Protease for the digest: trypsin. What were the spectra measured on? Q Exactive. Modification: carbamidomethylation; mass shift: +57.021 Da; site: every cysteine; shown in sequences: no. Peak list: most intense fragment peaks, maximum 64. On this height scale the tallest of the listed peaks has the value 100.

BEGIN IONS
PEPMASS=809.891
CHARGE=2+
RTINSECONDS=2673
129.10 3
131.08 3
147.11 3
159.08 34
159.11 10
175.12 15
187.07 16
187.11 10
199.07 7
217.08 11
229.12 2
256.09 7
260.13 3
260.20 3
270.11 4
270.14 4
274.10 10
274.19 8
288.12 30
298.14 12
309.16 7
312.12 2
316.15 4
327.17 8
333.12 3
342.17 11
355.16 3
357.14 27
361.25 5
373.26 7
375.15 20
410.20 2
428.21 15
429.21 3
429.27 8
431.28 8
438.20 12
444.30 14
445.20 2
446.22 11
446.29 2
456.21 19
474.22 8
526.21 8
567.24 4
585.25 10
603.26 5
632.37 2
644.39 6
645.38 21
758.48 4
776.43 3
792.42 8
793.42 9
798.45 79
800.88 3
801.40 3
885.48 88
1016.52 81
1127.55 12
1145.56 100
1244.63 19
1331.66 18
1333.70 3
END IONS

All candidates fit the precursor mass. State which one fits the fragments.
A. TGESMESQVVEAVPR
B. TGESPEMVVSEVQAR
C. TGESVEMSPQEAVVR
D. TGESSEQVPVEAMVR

The answer is C, TGESVEMSPQEAVVR. Matches among the b and y ions: 6 for A, 6 for B, 15 for C and 7 for D.

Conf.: 99%
What each peak is: {"y(1)": 175.12, "y(2)": 274.19, "y(3)": 373.26, "y(4)": 444.30, "y(7)": 798.45, "y(8)": 885.48, "y(9)": 1016.52, "y(10)": 1145.56, "y(11)": 1244.63, "y(12)": 1331.66, "b(2)": 159.08, "b(3)": 288.12, "b(4)": 375.15, "b(5)": 474.22, "b(6)": 603.26, "y(10)-H2O": 1127.55, "b(3)-H2O": 270.11, "b(4)-H2O": 357.14, "b(5)-H2O": 456.21, "b(6)-H2O": 585.25, "a(2)": 131.08, "a(3)": 260.13, "a(5)": 446.22, "precursor-H2O^2+": 800.88, "int(SV-CO)": 159.11, "int(GE)": 187.07, "int(SV)": 187.11, "int(ES-H2O)": 199.07, "int(ES)": 217.08, "int(VE)": 229.12, "int(GES-H2O)": 256.09, "int(GES)": 274.10, "int(ESV-H2O)": 298.14, "int(ESV)": 316.15, "int(PQE)": 355.16, "int(QEAV)": 428.21}